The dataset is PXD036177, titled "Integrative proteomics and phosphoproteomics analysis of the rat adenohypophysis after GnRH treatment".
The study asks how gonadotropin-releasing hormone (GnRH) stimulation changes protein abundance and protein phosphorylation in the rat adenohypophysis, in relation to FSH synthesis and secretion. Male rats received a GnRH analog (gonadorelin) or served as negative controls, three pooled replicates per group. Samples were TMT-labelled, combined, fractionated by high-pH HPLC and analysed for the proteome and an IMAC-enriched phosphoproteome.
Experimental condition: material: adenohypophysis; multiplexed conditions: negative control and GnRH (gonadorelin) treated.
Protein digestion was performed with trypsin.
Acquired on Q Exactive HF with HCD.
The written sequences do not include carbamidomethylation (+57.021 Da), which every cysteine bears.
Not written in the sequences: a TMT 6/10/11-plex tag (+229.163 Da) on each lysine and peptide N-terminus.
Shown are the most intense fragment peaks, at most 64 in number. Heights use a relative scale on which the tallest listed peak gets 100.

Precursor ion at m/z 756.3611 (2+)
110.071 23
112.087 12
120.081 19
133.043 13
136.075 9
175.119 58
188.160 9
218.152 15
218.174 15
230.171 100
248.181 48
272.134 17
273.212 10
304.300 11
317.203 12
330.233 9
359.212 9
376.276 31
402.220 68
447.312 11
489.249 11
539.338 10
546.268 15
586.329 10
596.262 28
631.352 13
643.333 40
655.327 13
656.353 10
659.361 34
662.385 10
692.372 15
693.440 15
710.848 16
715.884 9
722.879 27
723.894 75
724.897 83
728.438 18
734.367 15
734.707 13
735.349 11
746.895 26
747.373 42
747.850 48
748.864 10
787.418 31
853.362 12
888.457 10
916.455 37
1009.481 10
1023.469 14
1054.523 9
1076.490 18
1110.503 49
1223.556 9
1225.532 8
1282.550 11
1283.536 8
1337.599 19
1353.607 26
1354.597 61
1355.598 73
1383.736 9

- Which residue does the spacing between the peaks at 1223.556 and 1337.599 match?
  The gap comes to 114.043. The residue that fits is asparagine (N), residue mass 114.043.

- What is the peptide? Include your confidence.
  * GDSGIQECFNR	0.99

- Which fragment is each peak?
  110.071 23 ?
112.087 12 Imm-R-NH3
120.081 19 Imm-F
133.043 13 Imm-C(cam)
136.075 9 ?
175.119 58 y1
188.160 9 ?
218.152 15 ?
218.174 15 ?
230.171 100 intact tag
248.181 48 ?
272.134 17 y2-NH3
273.212 10 ?
304.300 11 ?
317.203 12 ?
330.233 9 ?
359.212 9 ?
376.276 31 ?
402.220 68 b2
447.312 11 ?
489.249 11 b3
539.338 10 ?
546.268 15 b4
586.329 10 ?
596.262 28 y4
631.352 13 ?
643.333 40 ?
655.327 13 ?
656.353 10 ?
659.361 34 b5
662.385 10 ?
692.372 15 ?
693.440 15 ?
710.848 16 ?
715.884 9 ?
722.879 27 ?
723.894 75 ?
724.897 83 ?
728.438 18 ?
734.367 15 ?
734.707 13 ?
735.349 11 ?
746.895 26 ?
747.373 42 ?
747.850 48 precursor-NH3^2
748.864 10 ?
787.418 31 b6
853.362 12 y6
888.457 10 ?
916.455 37 b7
1009.481 10 ?
1023.469 14 y8
1054.523 9 ?
1076.490 18 b8
1110.503 49 y9
1223.556 9 b9
1225.532 8 y10
1282.550 11 ?
1283.536 8 ?
1337.599 19 b10
1353.607 26 ?
1354.597 61 ?
1355.598 73 ?
1383.736 9 ?

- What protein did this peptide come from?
  Guanine nucleotide-binding protein G(o) subunit alpha (Gnao1, P59215), residues 133 to 143.

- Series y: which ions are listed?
  y1, y4, y6, y8, y9 and y10.